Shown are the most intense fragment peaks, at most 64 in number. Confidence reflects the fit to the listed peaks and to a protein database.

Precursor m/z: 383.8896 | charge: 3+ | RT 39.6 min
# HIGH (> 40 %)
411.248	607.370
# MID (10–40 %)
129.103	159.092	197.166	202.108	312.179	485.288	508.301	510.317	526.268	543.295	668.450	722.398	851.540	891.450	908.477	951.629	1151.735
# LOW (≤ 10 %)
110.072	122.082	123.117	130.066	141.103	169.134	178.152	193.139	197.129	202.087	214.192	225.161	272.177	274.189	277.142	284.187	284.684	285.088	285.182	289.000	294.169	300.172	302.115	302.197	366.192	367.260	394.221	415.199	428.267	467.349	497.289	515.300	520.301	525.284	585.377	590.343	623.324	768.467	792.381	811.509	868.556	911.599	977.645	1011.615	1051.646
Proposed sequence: KIWDPVHRV
Certainty: very strong, 99%
Calculated monoisotopic mass: 1148.6455 Da
Precursor mass error: +1.3 ppm
Intensity explained: 55%
Bond coverage: 6 of 8
Organism: Homo sapiens
Peaks accounted for: 110.072 imm. H | 159.092 imm. W | 169.134 internal PV-CO | 197.129 internal PV | 214.192 a2 | 225.161 b2-NH3 | 272.177 internal IW-CO | 274.189 y2 | 294.169 internal HR | 300.172 internal IW | 302.115 internal WD | 394.221 y3-NH3 | 411.248 y3 | 415.199 internal IWD | 428.267 b3 | 510.317 y4 | 515.300 a4 | 525.284 b4-H2O | 526.268 b4-NH3 | 543.295 b4 | 590.343 y5-NH3 | 607.370 y5 | 623.324 b5-NH3 | 722.398 y6 | 891.450 y7-NH3 | 908.477 y7

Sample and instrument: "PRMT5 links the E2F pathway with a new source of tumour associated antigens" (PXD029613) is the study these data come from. Organism of origin: Homo sapiens. There was no protease digestion in this experiment. Tandem mass spectra were obtained on Orbitrap Fusion Lumos.